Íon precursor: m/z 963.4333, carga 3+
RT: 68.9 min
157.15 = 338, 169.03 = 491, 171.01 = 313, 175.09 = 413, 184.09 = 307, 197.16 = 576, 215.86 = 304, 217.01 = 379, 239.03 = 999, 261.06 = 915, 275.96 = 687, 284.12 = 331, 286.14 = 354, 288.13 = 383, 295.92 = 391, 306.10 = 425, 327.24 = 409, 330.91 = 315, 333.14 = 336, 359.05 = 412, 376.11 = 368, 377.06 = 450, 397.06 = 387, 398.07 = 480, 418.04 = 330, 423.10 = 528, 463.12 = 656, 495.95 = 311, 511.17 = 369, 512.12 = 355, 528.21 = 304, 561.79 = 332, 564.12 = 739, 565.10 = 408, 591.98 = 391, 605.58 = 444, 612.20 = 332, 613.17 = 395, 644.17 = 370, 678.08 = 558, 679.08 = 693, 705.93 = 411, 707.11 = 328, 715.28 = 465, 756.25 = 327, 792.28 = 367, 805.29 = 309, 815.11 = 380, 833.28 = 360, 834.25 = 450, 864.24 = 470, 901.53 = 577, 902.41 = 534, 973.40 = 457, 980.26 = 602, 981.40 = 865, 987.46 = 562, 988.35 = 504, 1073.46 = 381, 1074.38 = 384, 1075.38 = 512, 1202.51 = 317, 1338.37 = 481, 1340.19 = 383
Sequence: GTHTDTGYFC[Carbamidomethyl]DTIGGSSGSPVLNTSDNK, probability 99%
Modifications: carbamidomethylation on C10
Intensity explained: 22%
Cleavages seen: 12 of 27
Neutral mass: 2887.278 Da
Residues the ladder does not order: G1-T4, D5-T6, G7-Y8, C10-G15, S16-G18, P20-L22, N27-K28
Peak identities: {"261.06": "y2+", "376.11": "y3+", "397.06": "b4+", "463.12": "y4+", "564.12": "y5+", "613.17": "b6+", "678.08": "y6+", "792.28": "b15++", "833.28": "b8+", "980.26": "b9+", "987.46": "y9+", "1074.38": "y10+"}

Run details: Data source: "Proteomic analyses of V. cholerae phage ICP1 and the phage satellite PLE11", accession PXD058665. The study's record names Vibrio cholerae O1 biovar El Tor str. N16961 and Vibrio phage ICP1_2006_E. Experimental condition: strain: ICP1_2006_Dha_E deltaCRISPR deltacas2-3; material: purified ICP1 virions; genotype: PLE-negative host; treatment: infection with ICP1_2006_Dha_E deltaCRISPR deltacas2-3 at MOI 2.5. For digestion, trypsin was used. Fragment spectra were generated by HCD and measured on Orbitrap Fusion Lumos. The fragment scans are low resolution (about ±0.5 m/z).